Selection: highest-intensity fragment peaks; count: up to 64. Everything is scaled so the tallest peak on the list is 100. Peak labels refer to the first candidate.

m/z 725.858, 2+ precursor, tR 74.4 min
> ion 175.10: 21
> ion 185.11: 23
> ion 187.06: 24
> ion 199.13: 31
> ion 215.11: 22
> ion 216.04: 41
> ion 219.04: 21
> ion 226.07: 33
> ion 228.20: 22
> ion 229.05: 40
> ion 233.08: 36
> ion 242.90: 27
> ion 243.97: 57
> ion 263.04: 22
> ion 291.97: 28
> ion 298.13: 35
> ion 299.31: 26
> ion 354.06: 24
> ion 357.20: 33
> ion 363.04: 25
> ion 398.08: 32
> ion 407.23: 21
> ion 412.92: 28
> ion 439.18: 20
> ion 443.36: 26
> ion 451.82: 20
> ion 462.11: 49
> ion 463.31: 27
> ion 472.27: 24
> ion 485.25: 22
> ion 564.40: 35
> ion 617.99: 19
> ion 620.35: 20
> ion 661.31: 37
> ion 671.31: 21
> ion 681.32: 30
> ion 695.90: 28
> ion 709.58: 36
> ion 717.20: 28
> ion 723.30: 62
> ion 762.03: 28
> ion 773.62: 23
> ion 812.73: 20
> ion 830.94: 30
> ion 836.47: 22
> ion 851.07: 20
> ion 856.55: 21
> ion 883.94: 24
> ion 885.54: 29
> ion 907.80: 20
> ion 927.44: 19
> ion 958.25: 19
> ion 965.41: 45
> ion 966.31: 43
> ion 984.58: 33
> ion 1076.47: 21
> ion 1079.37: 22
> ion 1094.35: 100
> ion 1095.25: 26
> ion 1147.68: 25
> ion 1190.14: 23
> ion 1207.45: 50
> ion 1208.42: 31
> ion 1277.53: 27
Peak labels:
363.04  y3 +TDK
462.11  y4 +V
723.30  y7 +GFG
836.47  y8 +L
965.41  y9 +E
1094.35  y10 +E
1207.45  y11 +I
243.97  b2 +NE
357.20  b3 +I
1076.47  y10-H2O
226.07  b2-H2O
216.04  a2
1095.25  y10 iso1
1208.42  y11 iso1
Assignment: NEIEELGFGVTDK
Certainty: 99%
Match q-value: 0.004
Protein's organism: Filifactor alocis
Neutral mass: 1449.701 Da
Order not fixed by the main ion series: N1-E2, G7-G9, T11-K13

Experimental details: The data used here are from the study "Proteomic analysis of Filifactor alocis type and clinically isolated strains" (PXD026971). Sample: Filifactor alocis. The sample: material: cells; medium: fastidious anaerobe agar; time: 3 days; extract: tryptic digest (PreOmics iST). Proteins were cut into peptides with trypsin. Instrument and fragmentation method: Orbitrap Fusion, HCD. MS2 resolution: low (0.5 m/z tolerance).